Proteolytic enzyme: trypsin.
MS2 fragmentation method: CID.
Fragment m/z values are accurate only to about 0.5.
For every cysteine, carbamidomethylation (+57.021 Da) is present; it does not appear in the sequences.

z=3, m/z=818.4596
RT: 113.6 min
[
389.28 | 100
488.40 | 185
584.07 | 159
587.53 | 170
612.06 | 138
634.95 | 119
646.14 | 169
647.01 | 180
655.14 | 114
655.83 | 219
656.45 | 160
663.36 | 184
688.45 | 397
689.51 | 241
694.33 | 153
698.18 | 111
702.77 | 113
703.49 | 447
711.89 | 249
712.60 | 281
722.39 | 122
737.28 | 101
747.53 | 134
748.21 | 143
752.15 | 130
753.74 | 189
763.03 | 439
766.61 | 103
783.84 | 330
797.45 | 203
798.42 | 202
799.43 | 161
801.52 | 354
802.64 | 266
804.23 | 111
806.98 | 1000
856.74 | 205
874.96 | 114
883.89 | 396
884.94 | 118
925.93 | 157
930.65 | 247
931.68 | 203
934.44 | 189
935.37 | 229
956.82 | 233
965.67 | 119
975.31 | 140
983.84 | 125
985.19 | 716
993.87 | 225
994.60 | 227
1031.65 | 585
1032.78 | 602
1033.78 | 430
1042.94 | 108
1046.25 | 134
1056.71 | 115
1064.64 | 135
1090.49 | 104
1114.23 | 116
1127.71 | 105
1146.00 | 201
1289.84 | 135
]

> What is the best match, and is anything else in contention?
LDGGAQRVPVATGSLTELTVVLEK 0.99

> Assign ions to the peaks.
389.28 -> y3 | 488.40 -> y4 | 587.53 -> y5 | 688.45 -> y6 | 801.52 -> y7 | 930.65 -> y8 | 1031.65 -> y9 | 956.82 -> y18^2+ | 797.45 -> b8 | 1064.64 -> b11 | 612.06 -> b13^2+ | 655.83 -> b14^2+ | 711.89 -> b15^2+ | 883.89 -> b18^2+ | 983.84 -> b20^2+ | 1127.71 -> y10-NH3